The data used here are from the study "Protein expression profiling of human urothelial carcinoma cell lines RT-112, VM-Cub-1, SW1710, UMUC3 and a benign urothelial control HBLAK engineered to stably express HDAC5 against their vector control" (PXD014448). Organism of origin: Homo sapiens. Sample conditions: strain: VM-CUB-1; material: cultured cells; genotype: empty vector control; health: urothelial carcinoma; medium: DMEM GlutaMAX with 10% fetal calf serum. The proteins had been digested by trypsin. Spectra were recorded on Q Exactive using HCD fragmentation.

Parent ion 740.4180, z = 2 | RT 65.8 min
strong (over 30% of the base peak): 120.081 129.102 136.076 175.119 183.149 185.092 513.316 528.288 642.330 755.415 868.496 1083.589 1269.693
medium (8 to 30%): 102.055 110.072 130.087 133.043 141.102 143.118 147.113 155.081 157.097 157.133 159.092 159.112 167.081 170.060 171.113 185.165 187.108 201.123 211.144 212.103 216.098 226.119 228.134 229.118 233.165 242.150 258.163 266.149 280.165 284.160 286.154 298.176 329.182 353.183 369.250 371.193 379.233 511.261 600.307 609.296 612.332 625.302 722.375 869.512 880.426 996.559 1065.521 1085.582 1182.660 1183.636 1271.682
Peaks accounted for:
- internal PS-CO, 157.097
- internal SV-CO, 159.112
- internal PS-H2O, 167.081
- y1, 175.119
- a2, 183.149
- internal PS, 185.092
- internal SV, 187.108
- b2, 211.144
- internal NP, 212.103
- internal SQ, 216.098
- internal PQ, 226.119
- internal IN, 228.134
- internal QL, 242.150
- internal PSV-H2O, 266.149
- b3-H2O, 280.165
- internal PSV, 284.160
- y2-NH3, 286.154
- b3, 298.176
- internal SQL, 329.182
- internal PSVS, 371.193
- b4-H2O, 379.233
- y4-NH3, 511.261
- y4, 528.288
- b6, 612.332
- y5-NH3, 625.302
- y5, 642.330
- y6, 755.415
- y7, 868.496
- y8, 996.559
- y9, 1083.589
- y10, 1182.660
- y11, 1269.693
Candidate: LPSVSQLINPQQR
Match confidence: near certain
Calculated mass: 1478.8205 Da | Mass error: +0.6 ppm | Share of listed intensity explained: 57% | Cleavages seen: 9 of 12 | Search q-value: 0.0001 | Protein match: Tumor protein 63 (TP63, Q9H3D4) | Residues: 475-487 | Measured neutral mass: 1478.821 Da | Order taken from the database: L1-P2, P10-Q12